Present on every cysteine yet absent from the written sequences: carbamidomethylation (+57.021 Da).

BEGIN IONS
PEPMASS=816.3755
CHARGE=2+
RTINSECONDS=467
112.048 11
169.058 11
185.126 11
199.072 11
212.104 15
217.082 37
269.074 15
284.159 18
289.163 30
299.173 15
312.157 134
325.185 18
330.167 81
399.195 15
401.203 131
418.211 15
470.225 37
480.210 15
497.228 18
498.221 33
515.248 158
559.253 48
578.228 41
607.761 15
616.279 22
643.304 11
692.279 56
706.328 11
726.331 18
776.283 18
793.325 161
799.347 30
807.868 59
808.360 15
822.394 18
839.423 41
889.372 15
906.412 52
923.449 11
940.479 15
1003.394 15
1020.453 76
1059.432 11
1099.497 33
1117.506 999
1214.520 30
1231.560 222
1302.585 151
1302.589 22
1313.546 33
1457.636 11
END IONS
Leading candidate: MVDSDPVEFPPENR (0.60); something else (0.40)
Fragment ions: 1117.51 is b10 | 515.25 is y4 | 312.16 is internal DPV | 1020.45 is b9 | 807.87 is p-NH3++ | 498.22 is y4-NH3 | 1099.50 is b10-H2O | 289.16 is y2 | 1214.52 is b11 | 726.33 is b7-H2O | 418.21 is y3 | 1457.64 is b13

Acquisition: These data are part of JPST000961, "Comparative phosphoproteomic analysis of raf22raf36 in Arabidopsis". The specimen is from Arabidopsis thaliana. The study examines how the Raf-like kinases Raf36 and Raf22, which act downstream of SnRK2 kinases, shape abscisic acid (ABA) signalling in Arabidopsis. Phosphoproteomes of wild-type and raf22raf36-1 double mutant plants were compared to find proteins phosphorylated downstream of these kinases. Digest: trypsin. MS used: TripleTOF 5600.